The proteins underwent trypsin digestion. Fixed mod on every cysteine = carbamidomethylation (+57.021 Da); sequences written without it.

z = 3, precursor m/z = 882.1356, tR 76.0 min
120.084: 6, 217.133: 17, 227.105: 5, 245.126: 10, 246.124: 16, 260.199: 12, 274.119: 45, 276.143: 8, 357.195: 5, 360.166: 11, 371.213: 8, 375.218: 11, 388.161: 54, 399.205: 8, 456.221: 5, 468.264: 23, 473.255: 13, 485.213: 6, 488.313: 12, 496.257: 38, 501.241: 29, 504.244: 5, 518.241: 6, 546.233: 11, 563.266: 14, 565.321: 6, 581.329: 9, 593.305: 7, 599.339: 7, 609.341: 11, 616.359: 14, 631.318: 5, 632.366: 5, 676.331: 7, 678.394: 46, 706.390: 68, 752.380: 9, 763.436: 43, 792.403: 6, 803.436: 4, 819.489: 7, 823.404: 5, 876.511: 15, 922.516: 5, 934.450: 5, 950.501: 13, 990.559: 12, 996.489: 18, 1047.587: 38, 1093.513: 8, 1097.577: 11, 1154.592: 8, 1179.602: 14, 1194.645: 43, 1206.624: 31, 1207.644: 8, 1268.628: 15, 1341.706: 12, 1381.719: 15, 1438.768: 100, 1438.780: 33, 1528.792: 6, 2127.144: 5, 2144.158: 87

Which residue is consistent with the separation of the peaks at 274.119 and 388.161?
Observed difference: 114.042. Matching residue: asparagine (N). Residue mass: 114.043.

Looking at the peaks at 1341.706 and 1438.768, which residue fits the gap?
Observed 97.062, residue mass 97.053, matched to proline (P).

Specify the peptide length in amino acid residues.
23 residues in total.

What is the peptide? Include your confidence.
SWNLPPGPFPIPFFGNIFQLDLK 99%

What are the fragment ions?
m/z 217.13: internal PF-CO
m/z 245.13: internal PF
m/z 246.12: a2
m/z 260.20: y2
m/z 274.12: b2
m/z 360.17: a3
m/z 375.22: y3
m/z 388.16: b3
m/z 399.21: internal PGPF
m/z 488.31: y4
m/z 496.26: internal PPGPF
m/z 501.24: b4
m/z 504.24: internal FQLD
m/z 593.31: internal PPGPFP
m/z 599.34: y5-NH3
m/z 609.34: internal PGPFPI
m/z 616.36: y5
m/z 752.38: b7
m/z 763.44: y6
m/z 876.51: y7
m/z 990.56: y8
m/z 996.49: b9
m/z 1047.59: y9
m/z 1194.65: y10
m/z 1206.62: b11
m/z 1341.71: y11
m/z 1438.77: y12
m/z 2127.14: y19-NH3
m/z 2144.16: y19